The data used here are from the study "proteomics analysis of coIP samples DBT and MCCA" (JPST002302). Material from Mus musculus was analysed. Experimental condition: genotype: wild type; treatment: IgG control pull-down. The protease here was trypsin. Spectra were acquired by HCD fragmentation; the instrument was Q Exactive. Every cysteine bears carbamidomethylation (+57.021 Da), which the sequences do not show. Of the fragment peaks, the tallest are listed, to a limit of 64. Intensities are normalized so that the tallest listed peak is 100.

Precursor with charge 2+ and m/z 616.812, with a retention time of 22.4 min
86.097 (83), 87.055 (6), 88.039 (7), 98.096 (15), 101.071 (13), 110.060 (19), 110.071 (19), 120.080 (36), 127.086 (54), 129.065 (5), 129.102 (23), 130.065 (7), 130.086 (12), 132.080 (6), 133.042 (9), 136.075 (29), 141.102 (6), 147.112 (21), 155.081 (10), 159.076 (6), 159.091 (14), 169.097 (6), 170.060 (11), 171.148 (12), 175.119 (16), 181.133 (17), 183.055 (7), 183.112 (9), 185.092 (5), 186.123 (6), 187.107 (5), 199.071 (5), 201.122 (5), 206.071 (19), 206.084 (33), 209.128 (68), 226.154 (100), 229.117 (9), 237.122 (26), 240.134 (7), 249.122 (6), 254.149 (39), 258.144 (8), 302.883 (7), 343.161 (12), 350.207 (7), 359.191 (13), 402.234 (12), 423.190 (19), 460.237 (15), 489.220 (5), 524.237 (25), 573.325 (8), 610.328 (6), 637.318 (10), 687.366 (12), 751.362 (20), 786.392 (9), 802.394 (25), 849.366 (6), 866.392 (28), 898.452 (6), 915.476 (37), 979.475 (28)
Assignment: (+26.02)-QVLDNLTM(+15.99)EK, probability 0.80 or other, probability 0.20
Neutral mass: 1231.609 Da
Annotation:
mz,ion
226.154,a2
86.097,immonium L/I
127.086,a1
254.149,b2
915.476,y8-CH4SO
866.392,y7
979.475,y8
237.122,b2-NH3
802.394,y7-CH4SO
524.237,y4
129.102,y1-H2O
147.112,y1
751.362,y6
423.190,y3
460.237,y4-CH4SO
359.191,y3-CH4SO
101.071,immonium Q
130.086,y1-NH3
687.366,y6-CH4SO
343.161,internal LDN
637.318,y5
155.081,b1
229.117,internal LD
258.144,y2-H2O
573.325,y5-CH4SO
88.039,immonium D
350.207,b3-NH3
849.366,y7-NH3
87.055,immonium N
201.122,internal LD-CO